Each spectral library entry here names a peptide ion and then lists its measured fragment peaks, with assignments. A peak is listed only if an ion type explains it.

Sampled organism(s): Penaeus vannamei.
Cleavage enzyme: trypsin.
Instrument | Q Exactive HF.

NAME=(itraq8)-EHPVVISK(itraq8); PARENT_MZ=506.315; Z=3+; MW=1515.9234
mz  abundance  annotation
110.07  100  Imm-H
286.16  24  b2(2+)
384.22  28  b4(2+)
434.25  44  b1
451.32  33  y1
538.35  32  y2
571.31  49  b2
Probability: 0.98

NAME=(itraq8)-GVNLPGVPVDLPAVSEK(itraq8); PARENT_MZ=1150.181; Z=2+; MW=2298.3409
mz  abundance  annotation
169.10  7  int. PA
312.15  19  int. PVD
362.23  38  b1
425.24  7  int. PVDL
433.31  20  a2
451.32  33  y1
461.30  37  b2
547.35  5  a3
575.34  100  b3
580.36  9  y2
660.43  30  a4
667.39  27  y3
688.43  90  b4
766.46  8  y4
842.50  24  b6
913.58  21  a7
934.55  33  y6
941.57  46  b7
1047.63  16  y7
1252.72  12  b10
1358.78  23  y10
1365.80  6  b11
1611.92  14  y13
Probability: 0.99

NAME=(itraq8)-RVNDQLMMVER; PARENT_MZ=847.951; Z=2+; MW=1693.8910
mz  abundance  annotation
104.05  7  Imm-M
112.09  10  Imm-R-NH3
158.09  8  y1-NH3
175.12  100  y1
287.13  10  y2-NH3
459.26  15  b5(2+)
461.31  12  b1
515.80  42  b6(2+)
581.32  46  b7(2+)
646.84  23  b8(2+)
696.37  10  b9(2+)
772.42  11  b4-NH3
789.45  82  b4
838.95  12  precursor-H2O(2+)
839.44  93  precursor-NH3(2+)
889.43  8  y7-NH3
906.45  59  y7
1030.59  7  b6
1135.51  7  y9
1161.63  10  b7
1234.59  15  y10
1292.67  7  b8
1520.78  13  b10
Probability: 0.99